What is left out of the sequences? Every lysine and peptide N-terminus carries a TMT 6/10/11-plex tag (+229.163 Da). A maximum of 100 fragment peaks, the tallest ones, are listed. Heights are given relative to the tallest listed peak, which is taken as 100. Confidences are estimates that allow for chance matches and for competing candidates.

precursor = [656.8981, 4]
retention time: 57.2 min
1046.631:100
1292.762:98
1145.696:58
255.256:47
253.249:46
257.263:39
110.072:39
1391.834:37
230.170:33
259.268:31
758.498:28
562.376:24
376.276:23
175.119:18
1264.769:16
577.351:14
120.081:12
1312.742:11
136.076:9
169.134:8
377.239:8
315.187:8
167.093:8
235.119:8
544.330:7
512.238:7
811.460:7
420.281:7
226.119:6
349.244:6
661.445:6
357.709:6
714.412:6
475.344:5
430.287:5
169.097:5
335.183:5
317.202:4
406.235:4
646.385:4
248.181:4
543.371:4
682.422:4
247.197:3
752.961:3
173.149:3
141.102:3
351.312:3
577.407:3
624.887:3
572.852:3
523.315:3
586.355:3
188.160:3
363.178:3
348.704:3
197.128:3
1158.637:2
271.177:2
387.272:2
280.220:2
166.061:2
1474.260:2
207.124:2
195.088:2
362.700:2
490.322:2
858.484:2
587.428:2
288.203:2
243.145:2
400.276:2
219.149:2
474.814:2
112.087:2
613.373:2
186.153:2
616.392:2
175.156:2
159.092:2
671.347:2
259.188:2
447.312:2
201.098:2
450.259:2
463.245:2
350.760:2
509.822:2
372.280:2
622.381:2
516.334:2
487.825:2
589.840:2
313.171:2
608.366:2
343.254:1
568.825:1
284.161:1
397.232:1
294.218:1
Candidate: KLSSGDVFVIPAGHPVSVK - 99%
PTMs: only the fixed ones
Elemental formula: C113[13C]12H205N26[15N]3O31
Monoisotopic mass: 2623.5670 Da
Error: -1.4 ppm
Bond coverage: 12 of 18
Protein: Cupin type-1 domain-containing protein (KIW84_056125, A0A9D5AGJ1)
Location: 358-376
Observed mass: 2623.563 Da
Termini: one end was not made by the enzyme
What each peak is:
b6 1046.631
b8 1292.762
b7 1145.696
immonium H 110.072
b9 1391.834
tag ion 230.170
y5 758.498
y3 562.376
y1 376.276
a8 1264.769
immonium F 120.081
int(PV-CO) 169.134
int(GH-CO) 167.093
int(HP) 235.119
int(PAG) 226.119
y4 661.445
y2 475.344
int(PA) 169.097
b10++ 752.961
int(PA-CO) 141.102
int(PAGH) 363.178
int(PV) 197.128
int(HP-CO) 207.124
int(GH) 195.088
b1 587.428
b2++ 350.760
int(PVS) 284.161
b1++ 294.218

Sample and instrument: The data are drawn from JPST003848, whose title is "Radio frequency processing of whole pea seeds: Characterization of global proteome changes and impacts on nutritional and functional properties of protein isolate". Species of origin: Lathyrus oleraceus subsp. oleraceus. Sample conditions: material: seed protein isolate. Proteins were proteolysed with trypsin. MS used: Q Exactive.